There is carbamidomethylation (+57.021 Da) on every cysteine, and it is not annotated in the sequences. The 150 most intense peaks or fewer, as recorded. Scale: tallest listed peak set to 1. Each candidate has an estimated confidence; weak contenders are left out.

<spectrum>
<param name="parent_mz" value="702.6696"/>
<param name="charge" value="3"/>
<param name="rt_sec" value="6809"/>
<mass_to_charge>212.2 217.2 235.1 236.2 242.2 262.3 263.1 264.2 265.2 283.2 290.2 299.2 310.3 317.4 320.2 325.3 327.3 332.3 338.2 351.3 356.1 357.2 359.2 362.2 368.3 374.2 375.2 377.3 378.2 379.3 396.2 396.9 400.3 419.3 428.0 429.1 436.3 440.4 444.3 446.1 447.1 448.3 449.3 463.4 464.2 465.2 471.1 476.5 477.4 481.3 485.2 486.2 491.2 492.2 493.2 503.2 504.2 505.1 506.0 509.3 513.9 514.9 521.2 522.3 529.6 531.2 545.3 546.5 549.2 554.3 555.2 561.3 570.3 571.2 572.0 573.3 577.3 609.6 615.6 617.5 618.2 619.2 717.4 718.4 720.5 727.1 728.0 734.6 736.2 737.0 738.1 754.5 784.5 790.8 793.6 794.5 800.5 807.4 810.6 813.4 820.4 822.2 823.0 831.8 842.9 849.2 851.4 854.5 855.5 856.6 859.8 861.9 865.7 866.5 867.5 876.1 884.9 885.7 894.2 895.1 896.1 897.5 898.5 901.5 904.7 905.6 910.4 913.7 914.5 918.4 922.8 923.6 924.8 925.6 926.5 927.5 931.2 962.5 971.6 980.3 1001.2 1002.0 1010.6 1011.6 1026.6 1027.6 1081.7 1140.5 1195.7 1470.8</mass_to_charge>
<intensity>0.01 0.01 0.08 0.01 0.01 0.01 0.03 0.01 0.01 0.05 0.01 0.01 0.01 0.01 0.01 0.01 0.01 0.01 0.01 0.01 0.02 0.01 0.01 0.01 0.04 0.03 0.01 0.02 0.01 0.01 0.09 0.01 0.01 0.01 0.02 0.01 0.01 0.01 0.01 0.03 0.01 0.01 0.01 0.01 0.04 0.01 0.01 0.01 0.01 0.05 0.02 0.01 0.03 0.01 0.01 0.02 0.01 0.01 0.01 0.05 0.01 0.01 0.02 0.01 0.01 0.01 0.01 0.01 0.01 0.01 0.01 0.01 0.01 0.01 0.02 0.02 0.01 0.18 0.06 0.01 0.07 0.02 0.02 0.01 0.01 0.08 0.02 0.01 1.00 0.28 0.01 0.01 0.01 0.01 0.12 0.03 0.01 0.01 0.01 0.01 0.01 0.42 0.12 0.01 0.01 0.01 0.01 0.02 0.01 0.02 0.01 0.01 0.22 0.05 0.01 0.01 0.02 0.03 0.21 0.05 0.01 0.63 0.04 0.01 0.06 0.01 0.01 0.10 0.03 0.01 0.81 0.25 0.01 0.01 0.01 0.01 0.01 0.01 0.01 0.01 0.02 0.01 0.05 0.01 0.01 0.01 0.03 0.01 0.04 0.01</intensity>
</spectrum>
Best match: DFGGSGDPSPYTAHGVLMGIK - 99%
Formula: C93H140N24O30S; Theoretical neutral mass: 2104.9888 Da; Error: -0.9 ppm; Explained intensity: 53%; Cleavages seen: 8 of 20; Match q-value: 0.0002; Neutral mass: 2104.987 Da
Ions assigned:
mz,ion
736.2,y14^2+
922.8,y19^2+
822.2,y16^2+
865.7,y17^2+
894.2,y18^2+
609.6,y19-H2O^3+ or y19-NH3^3+
793.6,y15^2+
913.7,y19-H2O^2+
235.1,a2
615.6,y19^3+
464.2,b5
446.1,b5-H2O
491.2,y14^3+
263.1,b2
428.0,y8^2+
717.4,y7
854.5,y8
377.3,b4
718.4,y7 iso1
855.5,y8 iso1
465.2,b5 iso1
447.1,b5-H2O iso1

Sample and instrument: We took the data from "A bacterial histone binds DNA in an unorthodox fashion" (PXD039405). Sample conditions: organism: Bdellovibrio bacteriovorus; material: cells; extract: sucrose gradient top fraction (soluble cytosolic proteins); method: LTQ Orbitrap Velos, CID, 120 min stepped gradient. Protein digestion was performed with trypsin. MS2 fragmentation method: CID. Fragment tolerance: 0.5 m/z.